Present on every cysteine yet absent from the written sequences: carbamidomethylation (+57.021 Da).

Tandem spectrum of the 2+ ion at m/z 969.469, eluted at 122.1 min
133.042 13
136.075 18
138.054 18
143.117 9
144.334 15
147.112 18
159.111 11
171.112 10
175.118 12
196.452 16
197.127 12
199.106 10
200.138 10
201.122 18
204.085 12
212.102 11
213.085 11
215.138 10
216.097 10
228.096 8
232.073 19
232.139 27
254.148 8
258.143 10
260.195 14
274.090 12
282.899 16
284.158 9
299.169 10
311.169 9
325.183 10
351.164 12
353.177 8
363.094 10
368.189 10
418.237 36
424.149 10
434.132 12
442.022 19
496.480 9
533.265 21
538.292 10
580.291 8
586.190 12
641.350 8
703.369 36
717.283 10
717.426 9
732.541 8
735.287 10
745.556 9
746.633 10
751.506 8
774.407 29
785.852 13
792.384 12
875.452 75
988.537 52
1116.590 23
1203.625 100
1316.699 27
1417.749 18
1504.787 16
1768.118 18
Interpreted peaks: 133.042 immonium C(cam), 143.117 internal GL-CO, 171.112 internal GL, 175.118 y1, 197.127 internal TL-H2O, 201.122 internal LS, 215.138 internal TL, 216.097 internal SQ, 232.073 b2, 232.139 y2, 363.094 internal CSD, 418.237 y4, 434.132 b4, 533.265 y5, 703.369 y7, 717.283 b7-H2O, 735.287 b7, 774.407 y8, 875.452 y9, 988.537 y10, 1116.590 y11, 1203.625 y12, 1316.699 y13, 1417.749 y14, 1504.787 y15
Best candidate: ACSDSTLSQITAGLDSVGR [high, 99%]
Theoretical neutral mass: 1936.9160 Da
Explained intensity: 58%
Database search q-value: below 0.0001
Neutral mass: 1936.923 Da
Residues the ladder does not order: A1-C2, S3-D4, G13-L14, S16-V17

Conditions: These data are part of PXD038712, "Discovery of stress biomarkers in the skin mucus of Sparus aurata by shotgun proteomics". Species of origin: Sparus aurata. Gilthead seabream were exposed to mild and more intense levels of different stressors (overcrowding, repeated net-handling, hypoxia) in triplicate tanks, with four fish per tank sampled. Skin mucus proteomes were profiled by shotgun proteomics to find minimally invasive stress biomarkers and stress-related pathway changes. Sample details: material: skin mucus; treatment: hypoxia. For digestion, trypsin was used. Instrument of acquisition: Q Exactive.